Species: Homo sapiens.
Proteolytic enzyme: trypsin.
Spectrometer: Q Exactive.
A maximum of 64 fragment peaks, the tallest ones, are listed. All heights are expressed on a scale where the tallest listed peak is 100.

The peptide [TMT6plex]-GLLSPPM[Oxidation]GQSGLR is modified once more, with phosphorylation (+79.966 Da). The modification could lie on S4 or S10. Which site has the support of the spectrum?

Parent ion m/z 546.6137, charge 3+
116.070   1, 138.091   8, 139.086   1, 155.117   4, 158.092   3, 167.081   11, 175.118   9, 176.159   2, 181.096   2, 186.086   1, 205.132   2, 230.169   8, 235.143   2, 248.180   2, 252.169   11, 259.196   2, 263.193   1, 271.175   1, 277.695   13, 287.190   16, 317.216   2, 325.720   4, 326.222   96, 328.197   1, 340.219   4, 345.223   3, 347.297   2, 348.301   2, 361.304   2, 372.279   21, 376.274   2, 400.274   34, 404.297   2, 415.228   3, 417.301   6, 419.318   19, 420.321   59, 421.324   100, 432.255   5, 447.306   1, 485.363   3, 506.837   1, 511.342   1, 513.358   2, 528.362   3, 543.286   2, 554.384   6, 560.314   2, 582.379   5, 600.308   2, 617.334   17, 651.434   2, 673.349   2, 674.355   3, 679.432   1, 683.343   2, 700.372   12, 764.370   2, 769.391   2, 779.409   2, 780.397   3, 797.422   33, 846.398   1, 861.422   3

S4 carries the modification: [TMT6plex]-GLLS[Phospho]PPM[Oxidation]GQSGLR. The fragment evidence, y4 at 432.255, y6 at 617.334 and y8 at 861.422, agrees with S4 but not with S10.

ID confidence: near certain, 99%
Annotation: {"175.118": "y1", "345.223": "y3", "432.255": "y4", "560.314": "y5", "617.334": "y6", "764.370": "y7", "861.422": "y8", "287.190": "b1", "400.274": "b2", "513.358": "b3", "158.092": "y1-NH3", "271.175": "y2-NH3", "328.197": "y3-NH3", "415.228": "y4-NH3", "543.286": "y5-NH3", "600.308": "y6-NH3", "700.372": "y7-CH4SO", "797.422": "y8-CH4SO", "582.379": "b4-H3PO4", "679.432": "b5-H3PO4", "259.196": "a1", "372.279": "a2", "485.363": "a3", "230.169": "intact tag"}